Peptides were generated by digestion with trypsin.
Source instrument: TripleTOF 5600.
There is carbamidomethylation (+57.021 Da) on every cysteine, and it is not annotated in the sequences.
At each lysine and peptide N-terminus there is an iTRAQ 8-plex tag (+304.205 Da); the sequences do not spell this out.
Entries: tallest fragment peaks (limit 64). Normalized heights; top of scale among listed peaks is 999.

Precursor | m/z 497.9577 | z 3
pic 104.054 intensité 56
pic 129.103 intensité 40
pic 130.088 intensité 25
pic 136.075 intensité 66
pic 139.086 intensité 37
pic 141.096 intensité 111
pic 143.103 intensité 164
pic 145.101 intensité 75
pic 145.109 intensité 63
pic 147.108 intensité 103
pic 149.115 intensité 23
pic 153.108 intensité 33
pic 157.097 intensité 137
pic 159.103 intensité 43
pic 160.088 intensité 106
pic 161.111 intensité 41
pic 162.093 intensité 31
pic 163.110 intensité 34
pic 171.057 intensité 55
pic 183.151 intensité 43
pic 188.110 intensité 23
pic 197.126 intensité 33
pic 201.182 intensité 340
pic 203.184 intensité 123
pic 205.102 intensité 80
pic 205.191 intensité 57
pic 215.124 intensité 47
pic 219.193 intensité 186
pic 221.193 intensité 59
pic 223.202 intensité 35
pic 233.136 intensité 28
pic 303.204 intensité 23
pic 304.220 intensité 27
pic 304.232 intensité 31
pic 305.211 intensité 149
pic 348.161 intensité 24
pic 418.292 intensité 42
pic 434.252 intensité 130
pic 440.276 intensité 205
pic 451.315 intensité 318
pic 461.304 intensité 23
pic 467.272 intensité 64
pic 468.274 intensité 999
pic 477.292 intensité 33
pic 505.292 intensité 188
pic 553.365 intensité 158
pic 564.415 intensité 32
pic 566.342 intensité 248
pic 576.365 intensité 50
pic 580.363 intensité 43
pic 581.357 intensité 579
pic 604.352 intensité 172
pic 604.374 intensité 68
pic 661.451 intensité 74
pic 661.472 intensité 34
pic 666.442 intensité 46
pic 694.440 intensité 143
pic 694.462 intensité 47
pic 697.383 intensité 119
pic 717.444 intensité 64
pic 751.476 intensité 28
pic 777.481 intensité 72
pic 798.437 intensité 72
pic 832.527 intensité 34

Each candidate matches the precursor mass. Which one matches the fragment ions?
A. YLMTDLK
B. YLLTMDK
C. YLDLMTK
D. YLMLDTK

Choose B, YLLTMDK. b and y ions matched to peaks: 3 for A, 7 for B, 3 for C and 3 for D.

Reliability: 0.99
Ions assigned: 468.274 (b1); 581.357 (b2); 451.315 (y1); 566.342 (y2); 440.276 (a1); 553.365 (a2); 305.211 (cleaved tag); 694.440 (b3); 697.383 (y3); 777.481 (b4-H2O); 798.437 (y4); 136.075 (immonium Y); 104.054 (immonium M); 666.442 (a3)